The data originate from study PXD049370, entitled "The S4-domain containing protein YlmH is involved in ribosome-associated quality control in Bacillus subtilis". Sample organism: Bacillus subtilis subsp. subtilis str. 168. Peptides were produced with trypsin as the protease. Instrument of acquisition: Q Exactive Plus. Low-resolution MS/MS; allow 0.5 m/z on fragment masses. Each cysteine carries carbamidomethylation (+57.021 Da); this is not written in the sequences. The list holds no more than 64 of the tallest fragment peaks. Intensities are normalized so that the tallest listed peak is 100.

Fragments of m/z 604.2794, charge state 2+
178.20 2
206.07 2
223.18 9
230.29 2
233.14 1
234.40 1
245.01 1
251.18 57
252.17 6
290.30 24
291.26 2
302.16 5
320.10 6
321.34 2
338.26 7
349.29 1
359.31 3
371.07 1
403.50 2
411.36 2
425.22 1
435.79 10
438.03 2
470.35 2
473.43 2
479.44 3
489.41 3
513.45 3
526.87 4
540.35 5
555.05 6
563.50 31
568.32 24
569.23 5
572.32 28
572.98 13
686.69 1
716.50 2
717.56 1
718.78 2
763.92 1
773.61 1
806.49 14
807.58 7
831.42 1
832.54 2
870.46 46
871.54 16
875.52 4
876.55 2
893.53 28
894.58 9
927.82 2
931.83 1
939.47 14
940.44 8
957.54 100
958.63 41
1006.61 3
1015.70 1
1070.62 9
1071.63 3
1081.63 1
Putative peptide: HLSPSM[+15.9949]NSYR (secure, 99%)
Formula: C50H78N16O17S; Calculated monoisotopic mass: 1206.5452 Da; Share of listed intensity explained: 53%; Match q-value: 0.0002
What each peak is:
870.46 → y7+
957.54 → y8+
479.44 → y8++
1070.62 → y9+
251.18 → b2+
939.47 → y8-H2O+
470.35 → y8-H2O++
526.87 → y9-H2O++
223.18 → a2+
435.79 → y7++ or b8++
871.54 → y7+ 13C
958.63 → y8+ 13C
1071.63 → y9+ 13C